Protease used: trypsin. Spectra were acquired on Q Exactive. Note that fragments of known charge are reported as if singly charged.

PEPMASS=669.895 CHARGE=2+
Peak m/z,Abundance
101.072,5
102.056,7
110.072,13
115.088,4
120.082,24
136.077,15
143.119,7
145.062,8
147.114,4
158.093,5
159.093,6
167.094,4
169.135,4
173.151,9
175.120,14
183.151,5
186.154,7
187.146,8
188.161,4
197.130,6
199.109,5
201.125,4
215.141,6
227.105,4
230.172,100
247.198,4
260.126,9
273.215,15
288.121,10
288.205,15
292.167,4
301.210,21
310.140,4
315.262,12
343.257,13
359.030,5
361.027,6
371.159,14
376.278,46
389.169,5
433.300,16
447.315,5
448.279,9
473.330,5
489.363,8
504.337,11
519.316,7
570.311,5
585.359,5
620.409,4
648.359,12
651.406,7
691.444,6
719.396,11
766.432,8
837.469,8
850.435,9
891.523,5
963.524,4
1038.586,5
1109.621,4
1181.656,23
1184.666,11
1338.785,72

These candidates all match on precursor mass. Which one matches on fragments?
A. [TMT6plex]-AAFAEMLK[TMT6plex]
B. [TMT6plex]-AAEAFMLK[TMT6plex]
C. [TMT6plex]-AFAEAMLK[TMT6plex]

C, sequence [TMT6plex]-AFAEAMLK[TMT6plex]. Matched b and y ions per candidate: 9 for A, 8 for B and 13 for C.

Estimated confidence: confident
Marked peaks:
* 102.056 = immonium E
* 120.082 = immonium F
* 230.172 = whole tag
* 273.215 = a1
* 301.210 = b1
* 376.278 = y1
* 448.279 = b2
* 489.363 = y2
* 519.316 = b3
* 620.409 = y3
* 648.359 = b4
* 691.444 = y4
* 719.396 = b5
* 850.435 = b6
* 891.523 = y6
* 963.524 = b7
* 1038.586 = y7